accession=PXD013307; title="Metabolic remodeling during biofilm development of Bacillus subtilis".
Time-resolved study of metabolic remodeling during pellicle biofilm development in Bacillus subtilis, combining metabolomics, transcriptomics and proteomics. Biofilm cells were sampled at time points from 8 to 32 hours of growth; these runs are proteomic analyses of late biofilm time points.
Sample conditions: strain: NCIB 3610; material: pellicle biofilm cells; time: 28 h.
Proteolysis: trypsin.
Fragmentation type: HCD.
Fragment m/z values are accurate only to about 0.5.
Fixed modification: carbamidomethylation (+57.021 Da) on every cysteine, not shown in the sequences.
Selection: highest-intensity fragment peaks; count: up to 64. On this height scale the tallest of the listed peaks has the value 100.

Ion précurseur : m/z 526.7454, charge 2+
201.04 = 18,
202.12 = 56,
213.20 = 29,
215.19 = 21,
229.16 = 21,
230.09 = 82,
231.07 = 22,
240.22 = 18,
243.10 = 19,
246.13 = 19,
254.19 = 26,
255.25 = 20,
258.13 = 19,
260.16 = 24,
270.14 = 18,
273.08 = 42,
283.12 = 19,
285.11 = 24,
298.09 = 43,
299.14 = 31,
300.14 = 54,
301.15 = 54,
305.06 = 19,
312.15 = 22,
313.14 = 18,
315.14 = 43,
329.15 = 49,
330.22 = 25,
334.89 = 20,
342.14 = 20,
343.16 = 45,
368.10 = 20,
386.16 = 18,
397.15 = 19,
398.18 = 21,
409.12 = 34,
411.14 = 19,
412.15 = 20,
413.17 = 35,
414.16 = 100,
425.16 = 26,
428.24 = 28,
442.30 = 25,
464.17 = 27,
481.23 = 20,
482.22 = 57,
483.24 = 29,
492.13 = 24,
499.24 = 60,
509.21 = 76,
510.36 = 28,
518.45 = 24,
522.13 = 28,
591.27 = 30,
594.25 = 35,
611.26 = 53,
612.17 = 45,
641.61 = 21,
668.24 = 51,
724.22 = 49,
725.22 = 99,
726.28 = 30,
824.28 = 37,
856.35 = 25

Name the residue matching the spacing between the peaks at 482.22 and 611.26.
The peaks are 129.04 apart, matching glutamate (E) with residue mass 129.04.

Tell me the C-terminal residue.
R, arginine.

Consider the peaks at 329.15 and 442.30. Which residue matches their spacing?
A gap of 113.15 fits leucine or isoleucine (L/I), residue mass 113.08.

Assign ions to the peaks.
482.22 (y3), 611.26 (y4), 724.22 (y5), 230.09 (b2), 329.15 (b3), 442.30 (b4), 464.17 (y3-18), 312.15 (b3-17), 425.16 (b4-17), 202.12 (a2)

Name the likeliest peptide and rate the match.
NDVLEFCR (confident, 99%)